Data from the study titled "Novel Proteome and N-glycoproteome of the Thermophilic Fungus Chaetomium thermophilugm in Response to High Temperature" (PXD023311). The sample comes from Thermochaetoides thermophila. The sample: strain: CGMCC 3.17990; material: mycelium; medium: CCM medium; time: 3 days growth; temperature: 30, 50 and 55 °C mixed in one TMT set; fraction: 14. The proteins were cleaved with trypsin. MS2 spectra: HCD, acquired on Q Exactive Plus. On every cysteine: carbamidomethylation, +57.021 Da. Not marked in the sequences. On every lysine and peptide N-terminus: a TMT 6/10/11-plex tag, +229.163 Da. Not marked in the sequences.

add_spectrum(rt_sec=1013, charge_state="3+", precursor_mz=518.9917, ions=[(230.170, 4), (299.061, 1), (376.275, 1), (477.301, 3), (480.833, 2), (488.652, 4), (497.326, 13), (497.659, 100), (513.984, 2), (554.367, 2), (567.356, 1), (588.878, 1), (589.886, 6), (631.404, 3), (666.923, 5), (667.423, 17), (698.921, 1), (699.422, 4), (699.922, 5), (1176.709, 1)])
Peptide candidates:
  M(+15.99)AFGGLKK (fairly confident)
PTMs: oxidation on M1
Chemical formula: C63[13C]12H126N13[15N]3O16S
Calculated monoisotopic mass: 1553.9572 Da
Share of listed intensity explained: 65%
Backbone bonds with an ion: 4 of 7
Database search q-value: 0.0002
Protein match: Cytochrome c (CTHT_0002850, G0RZG2)
Residues: 85-92
Protein's organism: Chaetomium thermophilum
Neutral mass: 1553.953 Da
Stretches of unproven order: G4-K7
Fragment annotation:
497.66	prec-CH4SO+++
589.89	y7++
230.17	intact tag
554.37	y6++
480.83	y5++
376.28	y1